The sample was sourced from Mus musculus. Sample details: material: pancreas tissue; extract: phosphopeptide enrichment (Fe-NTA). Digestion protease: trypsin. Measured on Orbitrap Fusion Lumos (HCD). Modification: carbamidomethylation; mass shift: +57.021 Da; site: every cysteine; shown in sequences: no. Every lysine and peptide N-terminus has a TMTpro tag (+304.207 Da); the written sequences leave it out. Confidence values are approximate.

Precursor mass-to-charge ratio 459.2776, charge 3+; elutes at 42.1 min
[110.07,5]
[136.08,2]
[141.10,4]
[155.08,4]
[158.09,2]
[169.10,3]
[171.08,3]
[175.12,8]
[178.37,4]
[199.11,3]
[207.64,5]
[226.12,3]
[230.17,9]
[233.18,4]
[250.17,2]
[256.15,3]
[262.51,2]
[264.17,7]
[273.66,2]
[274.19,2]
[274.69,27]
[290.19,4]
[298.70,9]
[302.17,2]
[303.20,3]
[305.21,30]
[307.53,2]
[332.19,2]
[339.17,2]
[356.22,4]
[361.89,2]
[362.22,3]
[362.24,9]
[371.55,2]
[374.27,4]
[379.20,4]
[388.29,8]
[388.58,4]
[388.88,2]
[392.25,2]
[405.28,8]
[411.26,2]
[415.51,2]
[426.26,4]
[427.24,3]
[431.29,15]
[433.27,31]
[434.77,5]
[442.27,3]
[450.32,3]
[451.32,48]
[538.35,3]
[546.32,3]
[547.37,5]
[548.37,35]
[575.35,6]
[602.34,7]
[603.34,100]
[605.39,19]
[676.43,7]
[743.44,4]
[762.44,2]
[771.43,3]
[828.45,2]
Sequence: GAPGSPGPK (very likely, 95%)
Calculated monoisotopic mass: 1374.8116 Da
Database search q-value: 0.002
From protein: Collagen alpha-1(XXIV) chain (Col24a1, Q30D77)
Organism: Mus musculus
Order not fixed by the main ion series: P3-P6
Peak labels: 226.12 -> internal-APG, 274.69 -> y2^2, 303.20 -> y3^2, 305.21 -> tag ion, 339.17 -> internal-PGSP, 362.24 -> b1, 405.28 -> a2, 433.27 -> b2, 451.32 -> y1, 548.37 -> y2, 605.39 -> y3, 743.44 -> a6, 771.43 -> b6, 828.45 -> b7